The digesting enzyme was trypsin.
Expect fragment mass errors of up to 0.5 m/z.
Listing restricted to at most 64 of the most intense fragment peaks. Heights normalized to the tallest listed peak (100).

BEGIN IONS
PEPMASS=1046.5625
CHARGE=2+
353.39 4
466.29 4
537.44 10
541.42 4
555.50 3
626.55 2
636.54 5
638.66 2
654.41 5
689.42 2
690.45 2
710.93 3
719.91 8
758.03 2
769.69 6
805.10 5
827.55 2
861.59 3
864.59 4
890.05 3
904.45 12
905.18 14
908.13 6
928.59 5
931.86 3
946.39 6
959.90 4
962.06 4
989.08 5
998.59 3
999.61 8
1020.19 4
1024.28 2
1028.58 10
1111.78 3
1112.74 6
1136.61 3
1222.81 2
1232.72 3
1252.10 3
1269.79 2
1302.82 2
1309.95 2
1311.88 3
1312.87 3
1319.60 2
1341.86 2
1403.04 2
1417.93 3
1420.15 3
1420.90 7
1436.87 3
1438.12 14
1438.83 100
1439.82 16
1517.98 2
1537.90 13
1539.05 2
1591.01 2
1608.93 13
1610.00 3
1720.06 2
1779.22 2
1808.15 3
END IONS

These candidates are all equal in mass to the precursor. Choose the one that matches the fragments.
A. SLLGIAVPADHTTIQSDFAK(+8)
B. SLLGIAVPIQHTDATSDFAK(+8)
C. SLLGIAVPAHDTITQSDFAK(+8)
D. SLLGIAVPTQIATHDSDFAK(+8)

Candidate D, SLLGIAVPTQIATHDSDFAK(+8).

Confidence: very strong
Ions assigned:
1438.83 y13
1439.82 y13 iso1
1608.93 y15
1537.90 y14
537.44 b6-18
719.91 y13^2+
999.61 y9
1420.90 y13-18
1112.74 y10
769.69 y14^2+
654.41 b7
805.10 y15^2+
636.54 b7-18
928.59 y8
353.39 b4-18
861.59 y16^2+
1610.00 y15 iso1
890.05 y17^2+
555.50 b6
827.55 y7
1517.98 b15
1720.06 b17
1403.04 b14
1591.01 y15-18
690.45 y6
1222.81 y11-18
1539.05 y14 iso1
626.55 a7
1341.86 y12